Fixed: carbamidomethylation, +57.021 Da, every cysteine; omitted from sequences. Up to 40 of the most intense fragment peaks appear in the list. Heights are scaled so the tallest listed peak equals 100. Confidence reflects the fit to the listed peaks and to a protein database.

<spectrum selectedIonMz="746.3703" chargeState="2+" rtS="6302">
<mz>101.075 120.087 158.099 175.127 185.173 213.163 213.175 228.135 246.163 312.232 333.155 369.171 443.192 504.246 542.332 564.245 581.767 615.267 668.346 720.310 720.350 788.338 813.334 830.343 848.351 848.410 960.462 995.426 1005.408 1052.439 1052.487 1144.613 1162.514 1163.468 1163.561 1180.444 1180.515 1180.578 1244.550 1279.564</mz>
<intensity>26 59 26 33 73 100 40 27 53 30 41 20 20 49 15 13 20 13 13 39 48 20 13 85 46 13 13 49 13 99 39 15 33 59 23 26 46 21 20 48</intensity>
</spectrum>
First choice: VLVQGFQSEEEAR (fairly high, 90%)
Calculated monoisotopic mass: 1490.7365 Da
Cleavages seen: 5 of 12
Source protein: Endolytic peptidoglycan transglycosylase RlpA (rlpA, O26091)
Position in protein: 288-300
Species: Helicobacter pylori
Precursor neutral mass: 1490.726 Da
What each peak is:
ion	m/z
y4	504.246
y6	720.310
y8	995.426
y10	1180.515
b2	213.163
b3	312.232
y5-H2O	615.267
y10-H2O	1162.514
y10-H2O^2	581.767
int. QGF	333.155

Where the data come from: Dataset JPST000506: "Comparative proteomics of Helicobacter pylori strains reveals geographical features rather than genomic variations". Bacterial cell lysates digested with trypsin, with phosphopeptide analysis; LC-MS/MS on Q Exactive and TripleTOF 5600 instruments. Enzymatic digestion was performed using trypsin.